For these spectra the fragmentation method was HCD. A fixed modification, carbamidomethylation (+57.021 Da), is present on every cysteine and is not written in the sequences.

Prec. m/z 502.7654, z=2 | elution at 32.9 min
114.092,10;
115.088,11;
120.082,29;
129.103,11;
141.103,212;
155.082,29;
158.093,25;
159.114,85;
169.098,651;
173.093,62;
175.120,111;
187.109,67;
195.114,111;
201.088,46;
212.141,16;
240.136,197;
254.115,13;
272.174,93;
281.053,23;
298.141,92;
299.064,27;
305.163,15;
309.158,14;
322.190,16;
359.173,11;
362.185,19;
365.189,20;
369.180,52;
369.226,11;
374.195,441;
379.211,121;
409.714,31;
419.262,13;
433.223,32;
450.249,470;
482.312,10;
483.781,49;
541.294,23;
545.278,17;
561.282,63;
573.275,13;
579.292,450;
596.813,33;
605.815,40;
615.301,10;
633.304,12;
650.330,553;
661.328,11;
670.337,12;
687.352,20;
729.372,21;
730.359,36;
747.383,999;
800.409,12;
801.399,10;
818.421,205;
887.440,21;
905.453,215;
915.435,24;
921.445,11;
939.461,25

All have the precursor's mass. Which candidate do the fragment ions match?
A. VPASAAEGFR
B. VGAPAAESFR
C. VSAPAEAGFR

C: VSAPAEAGFR.

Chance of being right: 99%
Assigned peaks:
120.082: F immonium
158.093: y1-NH3
159.114: a2
169.098: b2-H2O
173.093: AE-CO internal
175.120: y1
187.109: b2
201.088: AE internal
240.136: b3-H2O
298.141: PAE internal
305.163: y2-NH3
322.190: y2
362.185: y3-NH3
365.189: y7-H2O^2
369.180: APAE internal
374.195: y7^2
379.211: y3
409.714: y8^2
433.223: y4-NH3
450.249: y4
561.282: y5-H2O
573.275: PAEAGF internal
579.292: y5
633.304: y6-NH3
650.330: y6
729.372: y7-H2O
730.359: y7-NH3
747.383: y7
800.409: y8-H2O
801.399: y8-NH3
818.421: y8
887.440: y9-H2O
905.453: y9